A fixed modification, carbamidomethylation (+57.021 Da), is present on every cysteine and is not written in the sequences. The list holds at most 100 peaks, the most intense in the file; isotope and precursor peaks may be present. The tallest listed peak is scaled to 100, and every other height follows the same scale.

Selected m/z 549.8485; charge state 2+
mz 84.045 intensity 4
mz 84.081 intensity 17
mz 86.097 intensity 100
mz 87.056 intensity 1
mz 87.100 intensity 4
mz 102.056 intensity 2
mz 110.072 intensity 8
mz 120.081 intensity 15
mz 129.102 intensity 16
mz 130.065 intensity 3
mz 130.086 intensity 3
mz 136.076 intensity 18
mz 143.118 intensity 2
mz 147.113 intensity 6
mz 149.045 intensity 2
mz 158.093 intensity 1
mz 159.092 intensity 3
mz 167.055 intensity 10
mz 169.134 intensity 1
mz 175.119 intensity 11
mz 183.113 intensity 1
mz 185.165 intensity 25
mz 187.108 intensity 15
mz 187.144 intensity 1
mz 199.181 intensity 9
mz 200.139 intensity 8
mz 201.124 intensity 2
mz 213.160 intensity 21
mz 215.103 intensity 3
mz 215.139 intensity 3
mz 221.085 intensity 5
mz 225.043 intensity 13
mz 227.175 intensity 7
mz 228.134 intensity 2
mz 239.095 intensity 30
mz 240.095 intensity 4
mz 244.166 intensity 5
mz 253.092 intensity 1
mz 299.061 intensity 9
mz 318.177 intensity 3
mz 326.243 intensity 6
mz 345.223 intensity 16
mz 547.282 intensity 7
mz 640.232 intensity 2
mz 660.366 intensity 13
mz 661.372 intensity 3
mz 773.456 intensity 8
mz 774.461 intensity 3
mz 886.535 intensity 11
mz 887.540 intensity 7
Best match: LVLLISDGLR
Chance of being right: 99%
Monoisotopic mass: 1097.6808 Da | Mass error: +1.5 ppm | Explained intensity: 54% | Cleavages seen: 6 of 9
Matched peaks:
86.097  immonium L/I
185.165  a2
213.160  b2
345.223  y3
660.366  y6
175.119  y1
886.535  y8
199.181  int(LL-CO)
773.456  y7
227.175  int(LL)
887.540  y8 M+1
547.282  y5
326.243  b3
87.100  immonium L/I M+1
661.372  y6 M+1
774.461  y7 M+1
201.124  int(IS)
183.113  int(IS-H2O)
158.093  y1-NH3

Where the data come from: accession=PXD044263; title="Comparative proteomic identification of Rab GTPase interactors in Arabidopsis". Source species: Arabidopsis thaliana. Experimental condition: strain: Col-0; material: roots; treatment: naphthyl acetic acid; dose: 5 µM; time: 3 days after treatment (17 days growth); medium: 0.3x Murashige and Skoog, 1% sucrose, liquid; extract: anti-GFP co-immunoprecipitation of crosslinked microsomes. The proteins had been digested by trypsin. Data were collected on Q Exactive.